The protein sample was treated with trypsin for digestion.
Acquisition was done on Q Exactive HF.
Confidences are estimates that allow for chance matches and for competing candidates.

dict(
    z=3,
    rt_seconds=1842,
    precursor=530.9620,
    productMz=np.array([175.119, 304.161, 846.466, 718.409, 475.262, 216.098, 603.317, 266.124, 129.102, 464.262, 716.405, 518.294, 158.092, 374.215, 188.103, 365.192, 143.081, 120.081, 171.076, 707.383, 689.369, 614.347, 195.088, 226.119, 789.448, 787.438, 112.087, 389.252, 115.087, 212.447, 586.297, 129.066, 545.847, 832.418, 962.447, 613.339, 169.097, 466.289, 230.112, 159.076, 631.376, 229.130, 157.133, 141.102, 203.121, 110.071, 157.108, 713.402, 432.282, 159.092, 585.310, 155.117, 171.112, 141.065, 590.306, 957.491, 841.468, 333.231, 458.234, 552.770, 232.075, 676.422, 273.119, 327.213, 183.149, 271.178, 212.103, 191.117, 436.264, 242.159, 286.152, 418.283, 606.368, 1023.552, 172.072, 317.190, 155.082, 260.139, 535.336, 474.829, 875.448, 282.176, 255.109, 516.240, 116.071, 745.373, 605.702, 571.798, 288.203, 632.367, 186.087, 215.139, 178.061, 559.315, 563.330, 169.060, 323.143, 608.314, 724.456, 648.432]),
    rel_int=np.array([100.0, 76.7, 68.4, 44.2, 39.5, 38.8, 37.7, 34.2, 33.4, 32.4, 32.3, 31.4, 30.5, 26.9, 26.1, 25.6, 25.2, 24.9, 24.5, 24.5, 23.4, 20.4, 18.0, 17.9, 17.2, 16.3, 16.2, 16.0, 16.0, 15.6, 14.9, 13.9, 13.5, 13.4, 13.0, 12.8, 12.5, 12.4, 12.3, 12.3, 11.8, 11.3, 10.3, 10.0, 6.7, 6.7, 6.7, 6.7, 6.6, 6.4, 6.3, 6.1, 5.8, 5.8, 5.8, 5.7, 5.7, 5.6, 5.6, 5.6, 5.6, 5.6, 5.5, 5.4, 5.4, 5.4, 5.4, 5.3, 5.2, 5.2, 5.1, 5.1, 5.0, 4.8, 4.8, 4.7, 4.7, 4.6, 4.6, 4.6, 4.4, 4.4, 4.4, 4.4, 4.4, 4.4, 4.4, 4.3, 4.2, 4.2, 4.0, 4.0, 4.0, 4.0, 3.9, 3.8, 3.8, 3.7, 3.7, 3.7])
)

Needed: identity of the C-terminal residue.
Arginine, written R.

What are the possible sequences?
GHAVVVSGPALQTGAAR (99%)

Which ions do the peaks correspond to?
110.071 = imm H; 112.087 = imm R-NH3; 157.108 = y1-H2O; 158.092 = y1-NH3; 175.119 = y1; 195.088 = b2; 212.103 = internal-TGA-H2O; 226.119 = internal-GPA; 229.130 = y2-NH3; 230.112 = internal-TGA; 266.124 = b3; 317.190 = y3; 365.192 = b4; 374.215 = y4; 436.264 = a5; 458.234 = y5-NH3; 464.262 = b5; 475.262 = y5; 535.336 = a6; 563.330 = b6; 585.310 = y6-H2O; 586.297 = y6-NH3; 603.317 = y6; 689.369 = b8-H2O; 707.383 = b8; 716.405 = y7; 787.438 = y8

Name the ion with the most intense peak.
m/z 175.119, ion y1, the last residue (R), charge 1+.

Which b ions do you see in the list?
b2, b3, b4, b5, b6 and b8.